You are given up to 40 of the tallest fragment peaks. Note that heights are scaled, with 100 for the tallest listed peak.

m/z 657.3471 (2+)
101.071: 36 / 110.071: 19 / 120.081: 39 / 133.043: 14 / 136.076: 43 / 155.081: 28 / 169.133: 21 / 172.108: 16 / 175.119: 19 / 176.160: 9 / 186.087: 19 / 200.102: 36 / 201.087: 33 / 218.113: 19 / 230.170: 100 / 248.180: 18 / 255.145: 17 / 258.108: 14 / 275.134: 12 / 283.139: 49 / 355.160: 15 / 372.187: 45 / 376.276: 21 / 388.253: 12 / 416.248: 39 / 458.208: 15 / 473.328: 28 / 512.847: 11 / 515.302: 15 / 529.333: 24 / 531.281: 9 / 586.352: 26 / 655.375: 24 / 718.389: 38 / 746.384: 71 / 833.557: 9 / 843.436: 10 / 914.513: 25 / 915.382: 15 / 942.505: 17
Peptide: (tmt)-WLGC(cam)PVPGQA [very high]
Modifications: a TMT 6/10/11-plex tag on the N-terminus and carbamidomethylation on C4; Formula: C57[13C]4H93N14[15N]O15S; Precursor mass error: -0.3 ppm; Bonds covered: 8 of 9; Organism: Bos taurus; Observed mass: 1312.680 Da; Specificity: one end was not made by the enzyme; Order not fixed by the main ion series: Q9-A10
Labelled peaks: immonium Q (101.071), immonium C(cam) (133.043), y2-H2O+ (200.102), y2-NH3+ (201.087), y2+ (218.113), intact tag (230.170), y3-NH3+ (258.108), y3+ (275.134), internal PGQ (283.139), y4-NH3+ (355.160), y4+ (372.187), a1+ (388.253), b1+ (416.248), b2+ (529.333), b3+ (586.352), a4+ (718.389), b4+ (746.384), b5+ (843.436), a6+ (914.513), b6+ (942.505)

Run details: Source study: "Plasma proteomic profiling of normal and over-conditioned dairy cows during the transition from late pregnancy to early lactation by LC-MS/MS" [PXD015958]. Sample source (organism): Bos taurus. Recorded for this sample: strain: Holstein; material: blood plasma. Proteins were proteolysed with trypsin. Data acquired on Q Exactive Plus.